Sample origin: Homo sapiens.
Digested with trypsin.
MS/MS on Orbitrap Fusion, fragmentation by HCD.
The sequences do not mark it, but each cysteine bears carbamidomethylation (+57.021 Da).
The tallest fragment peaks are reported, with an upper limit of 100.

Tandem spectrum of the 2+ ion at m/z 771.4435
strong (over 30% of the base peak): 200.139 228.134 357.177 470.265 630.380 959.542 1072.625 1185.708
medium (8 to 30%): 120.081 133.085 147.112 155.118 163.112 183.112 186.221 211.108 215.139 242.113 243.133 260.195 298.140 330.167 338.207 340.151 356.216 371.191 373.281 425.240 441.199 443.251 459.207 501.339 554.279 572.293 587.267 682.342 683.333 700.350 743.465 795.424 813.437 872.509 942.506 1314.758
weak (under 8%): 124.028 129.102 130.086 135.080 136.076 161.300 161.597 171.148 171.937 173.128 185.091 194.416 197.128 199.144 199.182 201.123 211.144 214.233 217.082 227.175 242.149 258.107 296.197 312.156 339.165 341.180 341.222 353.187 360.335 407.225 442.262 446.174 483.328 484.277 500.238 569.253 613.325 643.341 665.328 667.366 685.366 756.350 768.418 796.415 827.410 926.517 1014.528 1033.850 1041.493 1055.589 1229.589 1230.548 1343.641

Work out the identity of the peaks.
147.112 → y1 +K
260.195 → y2 +I
373.281 → y3 +L
501.339 → y4 +Q
630.380 → y5 +E
743.465 → y6 +I
872.509 → y7 +E
959.542 → y8 +S
1072.625 → y9 +L
1185.708 → y10 +L
1314.758 → y11 +E
228.134 → b2 +NL
357.177 → b3 +E
470.265 → b4 +L
129.102 → y1-H2O
130.086 → y1-NH3
483.328 → y4-H2O
942.506 → y8-NH3
1055.589 → y9-NH3
211.108 → b2-NH3
339.165 → b3-H2O
340.151 → b3-NH3
200.139 → a2
173.128 → int. LS-CO
183.112 → int. LS-H2O
199.182 → int. LL-CO
201.123 → int. LS
215.139 → int. LE-CO
217.082 → int. SE
227.175 → int. LL
242.149 → int. QL
243.133 → int. LE
258.107 → int. EQ
312.156 → int. LSE-H2O
330.167 → int. LSE
338.207 → int. LEL-H2O
356.216 → int. LEL
371.191 → int. IEQ
443.251 → int. ELLS
459.207 → int. SEIE
484.277 → int. IEQL
500.238 → int. EIEQ

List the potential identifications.
NLELLSEIEQLIK (confident)

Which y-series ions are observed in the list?
y1, y2, y3, y4, y5, y6, y7, y8, y9, y10 and y11.

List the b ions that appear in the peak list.
b2, b3 and b4.